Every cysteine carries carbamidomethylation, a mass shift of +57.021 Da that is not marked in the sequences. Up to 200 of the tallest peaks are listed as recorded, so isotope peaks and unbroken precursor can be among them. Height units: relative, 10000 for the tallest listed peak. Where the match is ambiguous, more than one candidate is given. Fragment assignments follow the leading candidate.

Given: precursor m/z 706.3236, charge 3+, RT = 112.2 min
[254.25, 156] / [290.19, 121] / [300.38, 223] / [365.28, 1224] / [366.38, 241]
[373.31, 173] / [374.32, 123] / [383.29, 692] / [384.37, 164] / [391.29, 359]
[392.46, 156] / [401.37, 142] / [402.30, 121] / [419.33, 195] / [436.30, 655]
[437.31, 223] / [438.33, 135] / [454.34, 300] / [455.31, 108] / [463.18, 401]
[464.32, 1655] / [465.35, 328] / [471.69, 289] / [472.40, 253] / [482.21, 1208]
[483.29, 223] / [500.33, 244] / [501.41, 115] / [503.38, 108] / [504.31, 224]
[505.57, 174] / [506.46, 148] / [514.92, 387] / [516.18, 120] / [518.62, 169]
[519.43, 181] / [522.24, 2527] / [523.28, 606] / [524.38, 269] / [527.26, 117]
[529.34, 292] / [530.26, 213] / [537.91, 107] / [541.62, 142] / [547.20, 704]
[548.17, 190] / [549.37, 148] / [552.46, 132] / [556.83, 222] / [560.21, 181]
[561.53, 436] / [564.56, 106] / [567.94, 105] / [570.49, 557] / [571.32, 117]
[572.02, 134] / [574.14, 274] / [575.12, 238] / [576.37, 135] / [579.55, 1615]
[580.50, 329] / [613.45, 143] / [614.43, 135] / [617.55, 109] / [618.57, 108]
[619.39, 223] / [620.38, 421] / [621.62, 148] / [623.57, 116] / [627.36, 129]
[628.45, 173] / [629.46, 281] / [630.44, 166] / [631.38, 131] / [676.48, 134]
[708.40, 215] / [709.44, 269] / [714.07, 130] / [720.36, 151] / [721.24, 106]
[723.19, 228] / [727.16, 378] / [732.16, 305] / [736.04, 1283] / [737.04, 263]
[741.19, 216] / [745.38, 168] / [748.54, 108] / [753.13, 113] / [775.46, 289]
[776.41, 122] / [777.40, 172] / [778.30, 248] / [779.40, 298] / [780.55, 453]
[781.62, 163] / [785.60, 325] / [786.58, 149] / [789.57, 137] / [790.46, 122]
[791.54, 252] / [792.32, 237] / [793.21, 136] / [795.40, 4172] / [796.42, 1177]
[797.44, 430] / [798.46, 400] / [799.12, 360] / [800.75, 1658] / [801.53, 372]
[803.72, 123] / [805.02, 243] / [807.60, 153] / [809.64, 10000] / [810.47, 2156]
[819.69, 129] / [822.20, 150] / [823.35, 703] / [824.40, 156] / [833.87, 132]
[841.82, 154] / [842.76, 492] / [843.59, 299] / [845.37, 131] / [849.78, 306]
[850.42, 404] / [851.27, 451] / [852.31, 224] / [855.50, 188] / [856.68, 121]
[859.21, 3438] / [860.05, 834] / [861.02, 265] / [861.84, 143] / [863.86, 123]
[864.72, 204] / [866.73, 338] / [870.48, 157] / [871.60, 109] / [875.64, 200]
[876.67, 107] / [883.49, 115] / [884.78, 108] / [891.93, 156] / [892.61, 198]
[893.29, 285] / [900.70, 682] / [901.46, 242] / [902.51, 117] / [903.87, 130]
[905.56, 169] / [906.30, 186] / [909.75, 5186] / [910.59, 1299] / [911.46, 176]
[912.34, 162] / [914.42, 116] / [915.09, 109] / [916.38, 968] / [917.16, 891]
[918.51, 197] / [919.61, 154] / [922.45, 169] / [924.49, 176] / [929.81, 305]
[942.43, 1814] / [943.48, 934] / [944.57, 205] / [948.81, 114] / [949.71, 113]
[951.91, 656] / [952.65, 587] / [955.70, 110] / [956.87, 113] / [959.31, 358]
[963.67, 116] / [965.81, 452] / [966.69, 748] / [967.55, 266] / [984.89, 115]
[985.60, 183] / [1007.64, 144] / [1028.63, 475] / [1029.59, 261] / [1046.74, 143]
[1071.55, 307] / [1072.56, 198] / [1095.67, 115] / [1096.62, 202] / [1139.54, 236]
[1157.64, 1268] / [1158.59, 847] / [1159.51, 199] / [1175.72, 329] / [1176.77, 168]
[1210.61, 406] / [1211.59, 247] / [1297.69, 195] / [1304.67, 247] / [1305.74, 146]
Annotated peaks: 809.64 = y13++; 909.75 = y15++; 795.40 = y7+; 859.21 = y14++; 522.24 = y4+; 942.43 = y8+; 800.75 = y13-H2O++ or y13-NH3++; 579.55 = b10-H2O++; 736.04 = y12++; 1157.64 = b10-H2O+; 482.21 = b5-H2O+; 796.42 = y7+ iso1; 943.48 = y8+ iso1; 1158.59 = b10-H2O+ iso1; 523.28 = y4+ iso1; 391.29 = y3+; 1175.72 = b10+; 1071.55 = y9+; 500.33 = b5+; 483.29 = b5-H2O+ iso1; 708.40 = y6+; 1072.56 = y9+ iso1; 1176.77 = b10+ iso1
Candidate: EGLTVFRDQEFSADMTDR
Estimated probability: 99%
PTMs: none
Molecular formula: C89H137N25O33S
Calculated monoisotopic mass: 2115.9531 Da
Intensity explained: 45%
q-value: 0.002
Stretches of unproven order: E1-L3, R7-Q9, A13-D14, T16-R18

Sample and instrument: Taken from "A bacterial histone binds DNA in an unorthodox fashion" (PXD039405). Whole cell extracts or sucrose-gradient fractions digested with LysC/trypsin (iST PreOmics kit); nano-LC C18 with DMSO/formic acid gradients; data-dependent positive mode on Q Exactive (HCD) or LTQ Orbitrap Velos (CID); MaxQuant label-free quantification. Sample details: organism: Bdellovibrio bacteriovorus; material: cells; extract: sucrose gradient top fraction (soluble cytosolic proteins); method: LTQ Orbitrap Velos, CID, 120 min stepped gradient. The proteins had been digested by trypsin. Fragmentation method: CID. Fragment masses are of low resolution, good to about 0.5 m/z.